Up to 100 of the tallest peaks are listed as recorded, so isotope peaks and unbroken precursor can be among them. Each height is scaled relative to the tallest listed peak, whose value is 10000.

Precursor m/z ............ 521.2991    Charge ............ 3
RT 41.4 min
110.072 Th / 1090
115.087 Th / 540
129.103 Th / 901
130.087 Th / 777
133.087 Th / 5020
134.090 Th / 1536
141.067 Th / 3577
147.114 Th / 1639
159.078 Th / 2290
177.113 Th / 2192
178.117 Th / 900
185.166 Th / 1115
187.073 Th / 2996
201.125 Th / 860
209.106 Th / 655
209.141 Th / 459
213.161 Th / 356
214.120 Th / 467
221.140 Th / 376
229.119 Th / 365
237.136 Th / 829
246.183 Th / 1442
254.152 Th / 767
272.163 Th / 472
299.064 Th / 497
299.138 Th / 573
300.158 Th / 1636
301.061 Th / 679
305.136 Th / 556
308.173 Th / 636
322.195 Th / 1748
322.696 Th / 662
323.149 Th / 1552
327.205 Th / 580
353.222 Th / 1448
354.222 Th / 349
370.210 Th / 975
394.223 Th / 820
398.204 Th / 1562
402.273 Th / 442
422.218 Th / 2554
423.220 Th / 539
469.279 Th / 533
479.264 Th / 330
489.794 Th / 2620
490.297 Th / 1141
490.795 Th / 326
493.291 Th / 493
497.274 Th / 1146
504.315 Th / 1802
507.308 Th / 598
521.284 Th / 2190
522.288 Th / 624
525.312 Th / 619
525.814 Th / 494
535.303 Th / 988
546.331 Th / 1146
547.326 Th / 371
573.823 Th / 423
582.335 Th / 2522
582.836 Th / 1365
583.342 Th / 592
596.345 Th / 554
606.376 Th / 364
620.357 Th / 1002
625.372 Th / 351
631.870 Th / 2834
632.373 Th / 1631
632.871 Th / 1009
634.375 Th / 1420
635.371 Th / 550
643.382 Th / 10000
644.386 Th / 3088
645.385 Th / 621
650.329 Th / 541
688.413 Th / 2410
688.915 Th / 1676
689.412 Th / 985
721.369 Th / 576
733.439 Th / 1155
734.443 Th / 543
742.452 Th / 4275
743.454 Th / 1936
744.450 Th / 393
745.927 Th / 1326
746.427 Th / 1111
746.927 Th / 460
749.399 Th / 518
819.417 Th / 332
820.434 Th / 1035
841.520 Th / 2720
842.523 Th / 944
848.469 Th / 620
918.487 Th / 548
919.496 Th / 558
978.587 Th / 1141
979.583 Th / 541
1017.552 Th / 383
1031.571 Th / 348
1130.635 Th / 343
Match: ADLVNAHVVPGSGVVK [confident, 99%]
Modified residues: none | Chemical formula: C69H116N20O21 | Calculated monoisotopic mass: 1560.8624 Da | Error: +8.4 ppm | Cleavages seen: 13 of 15 | Source protein: Uridine 5'-monophosphate synthase (UMPS, P11172) | Observed mass: 1560.875 Da | Residues the ladder does not order: G11-S12, G13-V14
Matched peaks: 110.072 -> H immonium, 129.103 -> y1-H2O, 130.087 -> y1-NH3, 147.114 -> y1, 159.078 -> a2, 185.166 -> internal LV-CO, 187.073 -> b2, 201.125 -> internal DL-CO, 209.106 -> internal AH, 209.141 -> internal HV-CO, 213.161 -> internal LV, 214.120 -> internal VN, 229.119 -> internal DL, 237.136 -> internal HV, 246.183 -> y2, 254.152 -> internal VPG, 272.163 -> a3, 299.138 -> internal PGSG, 300.158 -> b3, 308.173 -> internal AHV, 322.195 -> y7^2, 322.696 -> y7^2 isotope, 323.149 -> internal NAH, 327.205 -> internal LVN, 353.222 -> internal VVPG, 354.222 -> internal VVPG isotope, 398.204 -> internal PGSGV, 402.273 -> y4, 422.218 -> internal VNAH, 423.220 -> internal VNAH isotope, 489.794 -> y10^2, 490.297 -> y10^2 isotope, 490.795 -> y10^2 2nd isotope, 497.274 -> internal PGSGVV, 525.312 -> y11^2, 525.814 -> y11^2 isotope, 546.331 -> y6, 573.823 -> y12-NH3^2, 582.335 -> y12^2, 582.836 -> y12^2 isotope, 583.342 -> y12^2 2nd isotope, 625.372 -> y7-H2O, 631.870 -> y13^2, 632.373 -> y13^2 isotope, 632.871 -> y13^2 2nd isotope, 643.382 -> y7, 644.386 -> y7 isotope, 645.385 -> y7 2nd isotope, 688.413 -> y14^2, 688.915 -> y14^2 isotope, 689.412 -> y14^2 2nd isotope, 721.369 -> b7, 742.452 -> y8, 743.454 -> y8 isotope, 745.927 -> y15^2, 746.427 -> y15^2 isotope, 746.927 -> y15^2 2nd isotope, 820.434 -> b8, 841.520 -> y9, 842.523 -> y9 isotope, 978.587 -> y10, 979.583 -> y10 isotope

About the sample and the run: The biological source of the sample is Homo sapiens. Ions fragmented via HCD.